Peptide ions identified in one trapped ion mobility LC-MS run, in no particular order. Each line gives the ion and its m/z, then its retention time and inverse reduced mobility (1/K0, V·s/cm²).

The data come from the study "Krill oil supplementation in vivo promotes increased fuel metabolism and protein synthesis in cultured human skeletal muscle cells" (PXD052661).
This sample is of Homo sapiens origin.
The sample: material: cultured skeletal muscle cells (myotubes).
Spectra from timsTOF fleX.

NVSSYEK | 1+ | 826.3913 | 2.6 min | 1.198
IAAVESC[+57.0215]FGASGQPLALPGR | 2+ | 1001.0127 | 35.1 min | 1.052
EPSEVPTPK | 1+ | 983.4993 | 11.3 min | 1.274
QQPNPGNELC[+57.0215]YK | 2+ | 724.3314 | 15.4 min | 0.899
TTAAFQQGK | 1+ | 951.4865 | 7.9 min | 1.272
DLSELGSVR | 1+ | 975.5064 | 22.5 min | 1.275
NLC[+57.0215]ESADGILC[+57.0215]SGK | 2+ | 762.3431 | 25.2 min | 0.927
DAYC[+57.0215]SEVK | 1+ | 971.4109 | 8.9 min | 1.275
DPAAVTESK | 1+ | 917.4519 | 8.0 min | 1.274
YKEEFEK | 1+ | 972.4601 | 7.8 min | 1.273
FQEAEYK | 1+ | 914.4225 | 9.3 min | 1.269
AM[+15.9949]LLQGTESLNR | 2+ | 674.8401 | 20.5 min | 0.890
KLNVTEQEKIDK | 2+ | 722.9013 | 8.9 min | 0.916
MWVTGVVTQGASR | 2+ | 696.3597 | 27.9 min | 0.903
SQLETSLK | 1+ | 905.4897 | 12.0 min | 1.266
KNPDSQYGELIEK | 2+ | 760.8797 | 15.8 min | 0.925
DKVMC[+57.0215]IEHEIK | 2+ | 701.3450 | 14.7 min | 0.904
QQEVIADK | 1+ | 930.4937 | 8.3 min | 1.267
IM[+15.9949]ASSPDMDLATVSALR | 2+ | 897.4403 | 34.7 min | 1.026
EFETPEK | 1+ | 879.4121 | 10.0 min | 1.239
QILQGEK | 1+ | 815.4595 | 8.6 min | 1.189
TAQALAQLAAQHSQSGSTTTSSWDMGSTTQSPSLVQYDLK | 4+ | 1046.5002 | 38.4 min | 1.011
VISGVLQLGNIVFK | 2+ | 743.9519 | 50.8 min | 0.939
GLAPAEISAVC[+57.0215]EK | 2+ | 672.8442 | 23.9 min | 0.896
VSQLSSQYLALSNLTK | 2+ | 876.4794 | 36.1 min | 1.018
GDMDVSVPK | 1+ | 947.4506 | 16.9 min | 1.272
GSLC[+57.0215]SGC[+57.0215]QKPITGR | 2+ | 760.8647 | 9.0 min | 0.943
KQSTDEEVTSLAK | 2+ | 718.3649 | 11.7 min | 0.920
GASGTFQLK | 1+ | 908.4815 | 14.7 min | 1.269
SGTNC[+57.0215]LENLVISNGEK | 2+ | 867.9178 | 29.5 min | 0.978
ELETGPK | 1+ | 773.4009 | 7.5 min | 1.163
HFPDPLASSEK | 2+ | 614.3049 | 19.5 min | 0.864
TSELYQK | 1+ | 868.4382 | 8.1 min | 1.242
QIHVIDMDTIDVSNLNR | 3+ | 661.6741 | 34.8 min | 0.863
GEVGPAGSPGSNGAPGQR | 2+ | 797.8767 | 10.1 min | 0.928
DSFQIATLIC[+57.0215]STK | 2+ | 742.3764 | 41.5 min | 0.937
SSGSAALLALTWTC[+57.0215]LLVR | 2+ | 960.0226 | 60.1 min | 1.090
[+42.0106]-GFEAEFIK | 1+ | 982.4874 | 36.2 min | 1.274
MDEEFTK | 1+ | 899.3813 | 11.6 min | 1.257
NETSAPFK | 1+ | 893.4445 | 10.0 min | 1.254
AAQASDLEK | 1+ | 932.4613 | 7.5 min | 1.270
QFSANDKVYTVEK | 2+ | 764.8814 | 14.7 min | 0.934
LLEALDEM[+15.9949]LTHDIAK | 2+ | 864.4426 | 36.6 min | 1.060
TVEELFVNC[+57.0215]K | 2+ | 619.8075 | 25.6 min | 0.864
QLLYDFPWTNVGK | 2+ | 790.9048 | 46.8 min | 0.954
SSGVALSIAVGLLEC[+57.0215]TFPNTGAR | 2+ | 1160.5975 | 59.1 min | 1.162
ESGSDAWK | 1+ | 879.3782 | 8.2 min | 1.214
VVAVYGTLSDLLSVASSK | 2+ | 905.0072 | 54.9 min | 1.036
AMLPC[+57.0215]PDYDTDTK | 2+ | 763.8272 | 23.1 min | 0.928
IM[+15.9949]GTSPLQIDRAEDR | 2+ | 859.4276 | 27.6 min | 0.996
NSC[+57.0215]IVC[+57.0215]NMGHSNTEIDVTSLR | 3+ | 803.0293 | 27.7 min | 0.942
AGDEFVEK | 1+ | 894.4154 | 10.3 min | 1.241
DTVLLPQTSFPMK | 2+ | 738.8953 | 38.8 min | 0.925
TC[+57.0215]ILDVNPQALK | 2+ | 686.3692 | 31.6 min | 0.906
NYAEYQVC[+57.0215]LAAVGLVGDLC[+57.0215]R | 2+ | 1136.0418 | 51.8 min | 1.137
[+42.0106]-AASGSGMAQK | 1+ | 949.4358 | 8.9 min | 1.273
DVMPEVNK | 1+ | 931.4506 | 15.4 min | 1.253
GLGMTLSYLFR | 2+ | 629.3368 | 47.9 min | 0.875
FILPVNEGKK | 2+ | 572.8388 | 20.9 min | 0.860
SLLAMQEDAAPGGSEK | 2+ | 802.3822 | 23.1 min | 0.952
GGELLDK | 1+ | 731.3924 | 12.2 min | 1.126
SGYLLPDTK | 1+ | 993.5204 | 20.5 min | 1.274
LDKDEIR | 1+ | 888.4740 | 7.7 min | 1.242
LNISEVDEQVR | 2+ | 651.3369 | 23.5 min | 0.861
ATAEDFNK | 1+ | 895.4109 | 8.1 min | 1.239
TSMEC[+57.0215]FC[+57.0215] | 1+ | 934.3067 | 20.0 min | 1.254
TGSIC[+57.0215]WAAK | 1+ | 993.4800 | 16.0 min | 1.271
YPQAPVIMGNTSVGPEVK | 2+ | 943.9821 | 31.0 min | 1.031
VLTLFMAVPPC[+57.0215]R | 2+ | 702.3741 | 43.4 min | 0.893
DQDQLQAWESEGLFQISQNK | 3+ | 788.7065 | 47.2 min | 0.929